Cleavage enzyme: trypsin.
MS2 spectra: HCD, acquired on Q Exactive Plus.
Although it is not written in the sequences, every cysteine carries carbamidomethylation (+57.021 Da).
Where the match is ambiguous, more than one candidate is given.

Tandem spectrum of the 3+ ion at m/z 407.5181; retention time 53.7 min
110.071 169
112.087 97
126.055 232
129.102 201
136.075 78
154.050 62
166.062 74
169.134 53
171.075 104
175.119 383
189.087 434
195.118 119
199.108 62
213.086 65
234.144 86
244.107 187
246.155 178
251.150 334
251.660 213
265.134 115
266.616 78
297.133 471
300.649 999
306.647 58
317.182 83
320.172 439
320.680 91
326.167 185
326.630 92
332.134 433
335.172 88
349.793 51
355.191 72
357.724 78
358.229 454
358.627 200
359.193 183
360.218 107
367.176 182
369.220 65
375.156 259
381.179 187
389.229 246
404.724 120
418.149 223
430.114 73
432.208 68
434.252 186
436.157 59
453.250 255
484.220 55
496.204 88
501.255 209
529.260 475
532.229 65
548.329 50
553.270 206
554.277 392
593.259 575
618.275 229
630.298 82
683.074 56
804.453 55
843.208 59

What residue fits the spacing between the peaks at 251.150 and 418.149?
Gap 166.999: serine (S) with phosphorylation, residue mass 166.998.

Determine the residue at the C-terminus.
Lysine, i.e. K.

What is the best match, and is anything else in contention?
- IHS[Phospho]PIPDM[Oxidation]SK | 99%

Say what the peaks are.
[(593.259, "y5"), (529.260, "y5-64"), (297.133, "y5^2"), (320.172, "b3-98"), (251.150, "b2"), (418.149, "b3"), (129.102, "y1-18"), (381.179, "y3"), (110.071, "H immonium"), (265.134, "y5-64^2"), (496.204, "y4"), (234.144, "y2"), (317.182, "y3-64"), (432.208, "y4-64")]

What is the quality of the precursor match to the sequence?
Error +1.3 ppm vs. calculated m/z 407.5176.